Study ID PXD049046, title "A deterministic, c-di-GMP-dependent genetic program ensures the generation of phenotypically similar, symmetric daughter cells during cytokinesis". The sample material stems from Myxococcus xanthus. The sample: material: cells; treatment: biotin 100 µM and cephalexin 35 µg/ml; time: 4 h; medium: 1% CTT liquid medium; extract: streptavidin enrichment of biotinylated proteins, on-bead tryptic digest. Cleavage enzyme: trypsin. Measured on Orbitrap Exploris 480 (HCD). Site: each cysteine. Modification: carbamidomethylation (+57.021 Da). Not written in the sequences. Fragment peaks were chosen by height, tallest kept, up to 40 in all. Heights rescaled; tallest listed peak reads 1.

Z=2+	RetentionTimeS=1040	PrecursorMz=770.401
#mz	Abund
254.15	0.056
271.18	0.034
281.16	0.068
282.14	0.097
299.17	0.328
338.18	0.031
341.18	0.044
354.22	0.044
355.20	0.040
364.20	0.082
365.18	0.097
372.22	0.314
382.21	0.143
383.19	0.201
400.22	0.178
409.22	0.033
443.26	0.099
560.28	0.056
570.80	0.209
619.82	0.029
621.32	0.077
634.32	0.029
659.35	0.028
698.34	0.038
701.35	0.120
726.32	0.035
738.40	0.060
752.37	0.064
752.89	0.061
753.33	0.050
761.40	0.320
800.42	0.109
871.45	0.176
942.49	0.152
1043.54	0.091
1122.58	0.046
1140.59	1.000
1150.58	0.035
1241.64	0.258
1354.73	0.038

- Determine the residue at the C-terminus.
  It is lysine (K).

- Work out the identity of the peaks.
  1140.59: y12
299.17: b3
761.40: prec-H2O++
372.22: y4
1241.64: y13
570.80: y12++
383.19: b4-NH3
400.22: b4
871.45: y9
942.49: y10
382.21: b4-H2O
701.35: y7
800.42: y8
443.26: y5
282.14: b3-NH3
1043.54: y11
621.32: y13++
281.16: b3-H2O
1122.58: y12-H2O
341.18: PTAA internal
354.22: y4-H2O
355.20: y4-NH3
1354.73: y14
1150.58: b12-H2O
271.18: a3

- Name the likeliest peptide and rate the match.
  QGLTPTAAVEEAPGAK
Estimated confidence: 99%

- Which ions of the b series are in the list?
  b3 and b4.

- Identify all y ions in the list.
  y4, y5, y7, y8, y9, y10, y11, y12, y13 and y14.

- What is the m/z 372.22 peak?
  The ion y4 gives the peak at m/z 372.22; it corresponds to the last 4 residues (PGAK), charge 1+.